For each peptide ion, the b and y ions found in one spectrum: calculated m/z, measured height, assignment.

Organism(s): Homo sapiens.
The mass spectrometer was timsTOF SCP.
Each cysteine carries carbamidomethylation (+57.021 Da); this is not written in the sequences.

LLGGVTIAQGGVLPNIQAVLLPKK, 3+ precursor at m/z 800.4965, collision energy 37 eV
227.175 45 b2
284.197 35 b3
341.218 31 b4
372.261 80 y3
440.287 67 b5
448.800 61 y8^2+
485.345 86 y4
505.342 24 y9^2+
541.334 47 b6
598.429 44 y5
610.890 73 y11^2+
654.419 52 b7
667.432 75 y12^2+
697.497 30 y6
716.966 46 y13^2+
725.456 29 b8
768.534 25 y7
773.988 47 y15^2+
838.017 55 y16^2+
853.514 72 b9
873.535 60 y17^2+
896.593 36 y8
910.536 29 b10
930.077 27 y18^2+
967.557 25 b11
980.601 100 y19^2+
1009.677 5 y9
1030.135 41 y20^2+
1058.646 25 y21^2+
1066.625 23 b12
1087.157 66 y22^2+
1143.699 30 y23^2+
1179.710 15 b13
1220.772 48 y11
1489.946 16 y14

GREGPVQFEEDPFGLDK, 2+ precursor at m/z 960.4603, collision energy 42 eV
375.224 76 y3
676.366 100 y6
724.374 49 b7
871.442 40 b8
1000.485 67 b9
1196.547 40 y10
1244.554 38 b11

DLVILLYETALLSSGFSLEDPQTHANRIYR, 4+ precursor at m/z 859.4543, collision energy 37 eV
229.118 86 b2
328.187 93 b3
361.209 51 y5^2+
441.271 100 b4
554.355 57 b5
628.336 48 y10^2+
667.439 57 b6
750.371 32 y12^2+
806.913 32 y13^2+
830.502 50 b7
850.429 48 y14^2+
923.963 55 y15^2+
952.474 62 y16^2+
959.545 65 b8
995.990 70 y17^2+
1030.554 9 y8
1039.506 46 y18^2+
1060.593 25 b9
1096.048 37 y19^2+
1152.590 21 y20^2+
1238.633 47 y22^2+
1244.714 15 b11
1255.665 34 y10

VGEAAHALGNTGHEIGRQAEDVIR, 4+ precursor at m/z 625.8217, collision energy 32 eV
283.140 42 b6^2+
286.140 31 b3
288.203 34 y2
357.177 43 b4
387.271 43 y3
415.722 21 y7^2+
428.214 38 b5
502.298 44 y4
522.283 29 y9^2+
565.273 38 b6
578.825 100 y10^2+
608.297 37 b13^2+
631.341 26 y5
636.310 37 b7
643.347 73 y11^2+
672.818 21 b14^2+
702.378 31 y6
711.876 7 y12^2+
740.387 89 y13^2+
749.394 6 b8
806.416 31 b9
830.437 25 y7
847.932 19 y15^2+
876.443 32 y16^2+
920.458 20 b10
932.985 32 y17^2+
968.503 43 y18^2+
1021.506 21 b11
1043.559 28 y9
1078.528 23 b12

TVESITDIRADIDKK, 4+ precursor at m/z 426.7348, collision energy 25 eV
275.208 33 y2
330.166 18 b3
417.198 24 b4
479.788 35 y8^2+
503.319 25 y4
537.301 45 y9^2+
587.825 100 y10^2+
644.367 38 y11^2+
687.883 38 y12^2+
689.383 33 y6

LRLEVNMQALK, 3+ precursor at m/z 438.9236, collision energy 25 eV
230.150 45 y4^2+
270.192 35 b2
306.197 46 b5^2+
383.277 60 b3
512.319 100 b4
528.287 48 b9^2+
590.333 58 y5
611.388 18 b5
704.376 4 y6
725.430 72 b6